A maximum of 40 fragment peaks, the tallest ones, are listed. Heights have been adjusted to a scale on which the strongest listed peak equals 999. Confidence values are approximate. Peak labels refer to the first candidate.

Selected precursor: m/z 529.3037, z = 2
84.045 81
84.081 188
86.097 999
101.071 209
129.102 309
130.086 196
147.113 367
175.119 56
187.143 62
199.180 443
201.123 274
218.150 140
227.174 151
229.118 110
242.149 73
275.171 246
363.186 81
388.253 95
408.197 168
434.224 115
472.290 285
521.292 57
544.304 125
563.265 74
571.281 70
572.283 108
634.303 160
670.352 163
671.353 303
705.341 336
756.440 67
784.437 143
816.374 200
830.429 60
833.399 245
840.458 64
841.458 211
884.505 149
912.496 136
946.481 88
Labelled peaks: 84.045 immonium E-H2O | 84.081 immonium K-NH3 | 86.097 immonium L/I | 129.102 y_1-H2O | 130.086 y_1-NH3 | 147.113 y_1 | 201.123 y_2-NH3 | 218.150 y_2 | 242.149 internal IGA | 275.171 y_3 | 388.253 y_4 | 571.281 b_5 | 670.352 b_6 | 840.458 b_8
Rank 1: DREAVVIGAK (firm)
Modifications: none
Monoisotopic mass: 1056.5928 Da
Error: +0.1 ppm
Matched intensity: 44%
Bonds covered: 5 of 9
Protein: Protein GrpE (grpE, A0A9R0P7P7)
Species: Amycolatopsis mediterranei
Observed mass: 1056.593 Da
Probable co-eluting peptide: ILQAAEATDK (2+), giving 227.174 b_2 | 363.186 y_3 | 434.224 y_4 | 563.265 y_5 | 634.303 y_6 | 705.341 y_7 | 833.399 y_8 | 946.481 y_9

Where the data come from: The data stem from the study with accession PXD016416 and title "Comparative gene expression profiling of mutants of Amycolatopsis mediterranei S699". The biological source of the sample is Amycolatopsis mediterranei S699. Enzymatic digestion was performed using trypsin. Recorded on Q Exactive.